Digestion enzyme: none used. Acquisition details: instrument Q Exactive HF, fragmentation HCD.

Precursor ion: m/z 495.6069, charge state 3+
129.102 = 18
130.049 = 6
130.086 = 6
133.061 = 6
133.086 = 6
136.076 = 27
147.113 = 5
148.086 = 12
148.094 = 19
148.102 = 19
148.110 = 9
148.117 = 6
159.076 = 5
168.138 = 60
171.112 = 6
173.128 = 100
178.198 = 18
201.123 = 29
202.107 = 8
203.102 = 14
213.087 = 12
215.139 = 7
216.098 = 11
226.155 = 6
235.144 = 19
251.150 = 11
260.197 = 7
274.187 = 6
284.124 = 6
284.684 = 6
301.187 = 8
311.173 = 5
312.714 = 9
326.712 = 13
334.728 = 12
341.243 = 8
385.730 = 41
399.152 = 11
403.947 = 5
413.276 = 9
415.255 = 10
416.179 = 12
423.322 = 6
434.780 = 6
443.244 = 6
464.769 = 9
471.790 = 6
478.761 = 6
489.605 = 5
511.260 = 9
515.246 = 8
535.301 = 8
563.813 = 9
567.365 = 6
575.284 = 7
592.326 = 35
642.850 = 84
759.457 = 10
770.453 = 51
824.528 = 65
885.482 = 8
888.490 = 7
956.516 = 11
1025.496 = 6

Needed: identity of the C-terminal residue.
Lysine, symbol K.

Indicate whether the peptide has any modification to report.
No, nothing to report.

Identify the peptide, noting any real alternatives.
SLTGGLADPQREIK
Estimated probability: 99%
Alternative assignments: nothing close

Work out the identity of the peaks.
m/z 129.102: y1-H2O
m/z 130.086: y1-NH3
m/z 147.113: y1
m/z 159.076: int. TG
m/z 171.112: int. GL
m/z 173.128: a2
m/z 201.123: b2
m/z 213.087: int. DP
m/z 215.139: int. LT
m/z 216.098: int. TGG
m/z 260.197: y2
m/z 284.124: int. ADP
m/z 385.730: y6++
m/z 443.244: y7++
m/z 478.761: y8++
m/z 489.605: parent-H2O+++
m/z 511.260: int. PQRE
m/z 535.301: y9++
m/z 563.813: y10++
m/z 592.326: y11++
m/z 642.850: y12++
m/z 770.453: y6
m/z 885.482: y7
m/z 956.516: y8

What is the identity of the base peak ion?
Ion a2 is the peak at m/z 173.128: the first 2 residues (SL), charge 1+, minus CO.

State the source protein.
Uncharacterized protein (LOC112287866, A9TQZ0), residues 83 to 96.